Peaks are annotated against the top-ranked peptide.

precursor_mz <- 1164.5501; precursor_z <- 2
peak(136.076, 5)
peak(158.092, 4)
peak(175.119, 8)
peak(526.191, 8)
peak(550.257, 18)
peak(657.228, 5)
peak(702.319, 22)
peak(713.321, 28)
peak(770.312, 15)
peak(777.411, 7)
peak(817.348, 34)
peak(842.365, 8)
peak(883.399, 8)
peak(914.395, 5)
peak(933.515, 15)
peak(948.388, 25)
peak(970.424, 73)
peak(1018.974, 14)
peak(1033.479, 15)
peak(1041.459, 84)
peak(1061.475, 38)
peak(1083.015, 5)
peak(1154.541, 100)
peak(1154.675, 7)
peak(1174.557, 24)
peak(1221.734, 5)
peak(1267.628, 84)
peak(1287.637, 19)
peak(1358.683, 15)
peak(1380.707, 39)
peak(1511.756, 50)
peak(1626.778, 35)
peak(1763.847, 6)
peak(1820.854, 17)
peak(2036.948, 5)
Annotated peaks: 175.119 is y1 | 550.257 is y6 | 713.321 is y7 | 842.365 is y8 | 970.424 is y10 | 1041.459 is y11 | 1154.541 is y12 | 1267.628 is y13 | 1380.707 is y14 | 1511.756 is y15 | 1626.778 is y16 | 1763.847 is y17 | 1820.854 is y18 | 2036.948 is y20 | 1018.974 is y20++ | 1083.015 is y21++ | 702.319 is b6 | 817.348 is b7 | 948.388 is b8 | 1061.475 is b9 | 1174.557 is b10 | 1287.637 is b11 | 1358.683 is b12 | 158.092 is y1-NH3 | 1033.479 is a9 | 136.076 is imm. Y
Likeliest peptide: YKSEGHDMIILAGAEYGSGSSR
Confidence in the match: 99%
Alternatives: none
Elemental formula: C99H154N28O35S
Calculated mass: 2327.0852 Da
Error: +0.2 ppm
Intensity explained: 91%
Backbone bonds with an ion: 15 of 21
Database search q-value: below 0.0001
Neutral mass: 2327.086 Da
Order taken from the database: S3-E4, G13-A14, G17-S21

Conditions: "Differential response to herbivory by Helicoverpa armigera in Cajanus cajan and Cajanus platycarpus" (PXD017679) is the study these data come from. The sample material stems from Cajanus cajan. Sample details: material: leaf. The peptides come from proteins digested with trypsin. The instrument used was Q Exactive HF.